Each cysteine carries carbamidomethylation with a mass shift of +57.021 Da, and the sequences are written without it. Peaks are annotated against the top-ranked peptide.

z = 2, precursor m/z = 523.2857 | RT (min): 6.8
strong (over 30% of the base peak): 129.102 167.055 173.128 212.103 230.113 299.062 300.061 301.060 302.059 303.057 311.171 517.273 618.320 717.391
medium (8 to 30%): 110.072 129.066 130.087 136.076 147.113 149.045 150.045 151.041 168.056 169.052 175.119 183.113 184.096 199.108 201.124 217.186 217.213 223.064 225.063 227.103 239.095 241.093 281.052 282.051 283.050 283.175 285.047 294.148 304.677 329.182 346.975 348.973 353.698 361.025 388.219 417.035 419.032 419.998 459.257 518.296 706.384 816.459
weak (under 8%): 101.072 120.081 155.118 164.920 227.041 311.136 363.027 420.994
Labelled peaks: y1 +R 175.12, y4 +GGK[+100.0160] 517.27, y5 +T 618.32, y6 +V 717.39, y7 +V 816.46, y8++ +T 459.26, b2 +GA 129.07, b3 +T 230.11, b4 +V 329.18, b3-H2O 212.10, b4-H2O 311.17, a2 101.07
Best match: GATVVTGGK[+100.0160]R, probability 0.99
Mods: succinylation on K9
Calculated monoisotopic mass: 1044.5564 Da
Precursor error: +0.5 ppm
Explained intensity: 24%
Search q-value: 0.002
Species: Mus musculus

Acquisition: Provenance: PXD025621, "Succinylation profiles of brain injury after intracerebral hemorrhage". Taxonomy: Mus musculus. The sample: strain: C57BL/6; material: brain tissue; treatment: sham (saline injection); time: 3 days after surgery; extract: succinyllysine-enriched peptides. Digest: trypsin. MS/MS on Q Exactive HF, fragmentation by HCD.